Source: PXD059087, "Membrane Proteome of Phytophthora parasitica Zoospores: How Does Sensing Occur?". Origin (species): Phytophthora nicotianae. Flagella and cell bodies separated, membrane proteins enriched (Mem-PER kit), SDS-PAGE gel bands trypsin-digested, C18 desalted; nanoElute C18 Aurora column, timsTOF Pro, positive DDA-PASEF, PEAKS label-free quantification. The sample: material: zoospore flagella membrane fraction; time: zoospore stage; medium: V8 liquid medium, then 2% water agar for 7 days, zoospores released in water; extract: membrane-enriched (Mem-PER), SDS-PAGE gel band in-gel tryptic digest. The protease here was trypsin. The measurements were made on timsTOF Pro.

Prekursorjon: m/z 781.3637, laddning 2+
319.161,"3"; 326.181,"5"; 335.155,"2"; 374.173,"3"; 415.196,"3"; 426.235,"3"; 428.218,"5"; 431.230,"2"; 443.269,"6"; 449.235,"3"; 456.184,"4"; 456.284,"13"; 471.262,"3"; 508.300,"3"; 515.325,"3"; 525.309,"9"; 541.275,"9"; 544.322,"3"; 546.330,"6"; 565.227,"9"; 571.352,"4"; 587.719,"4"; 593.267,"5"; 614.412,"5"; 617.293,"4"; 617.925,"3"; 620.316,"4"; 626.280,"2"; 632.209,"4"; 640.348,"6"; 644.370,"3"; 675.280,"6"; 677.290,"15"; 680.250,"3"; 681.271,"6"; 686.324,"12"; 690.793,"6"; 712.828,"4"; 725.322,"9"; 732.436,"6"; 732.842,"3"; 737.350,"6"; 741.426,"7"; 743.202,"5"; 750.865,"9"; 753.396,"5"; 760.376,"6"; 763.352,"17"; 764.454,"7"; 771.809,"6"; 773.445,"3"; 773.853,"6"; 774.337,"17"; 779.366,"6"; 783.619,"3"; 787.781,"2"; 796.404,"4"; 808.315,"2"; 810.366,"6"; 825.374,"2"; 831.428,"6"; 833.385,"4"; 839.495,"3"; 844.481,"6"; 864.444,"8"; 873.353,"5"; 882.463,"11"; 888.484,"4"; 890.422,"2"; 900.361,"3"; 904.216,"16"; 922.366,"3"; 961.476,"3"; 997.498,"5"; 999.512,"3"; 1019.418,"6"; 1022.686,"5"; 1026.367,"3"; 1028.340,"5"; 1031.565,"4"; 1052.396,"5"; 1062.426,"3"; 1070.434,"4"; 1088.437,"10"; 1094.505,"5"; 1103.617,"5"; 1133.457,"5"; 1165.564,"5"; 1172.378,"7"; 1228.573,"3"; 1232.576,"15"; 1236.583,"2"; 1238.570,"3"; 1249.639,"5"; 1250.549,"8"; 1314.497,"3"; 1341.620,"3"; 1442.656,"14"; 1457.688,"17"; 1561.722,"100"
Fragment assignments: 1561.722 [parent+], 1442.656 [b14+], 456.284 [b5+], 882.463 [b9+], 1088.437 [y10-H2O+], 565.227 [y5+], 525.309 [b6-H2O+], 864.444 [b9-H2O+], 1019.418 [y9+], 997.498 [b10+], 922.366 [y8+], 680.250 [y6+], 1341.620 [b13+], 808.315 [y7+], 1236.583 [b12-H2O+]
Peptide call: VGVVTSPNQDPC[+57.0215]STT
P(correct): 0.90
Competing matches: none close
Error: +2.5 ppm
Explained intensity: 30%
Bond coverage: 8 of 14
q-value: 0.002
Order taken from the database: V1-T5, P11-S13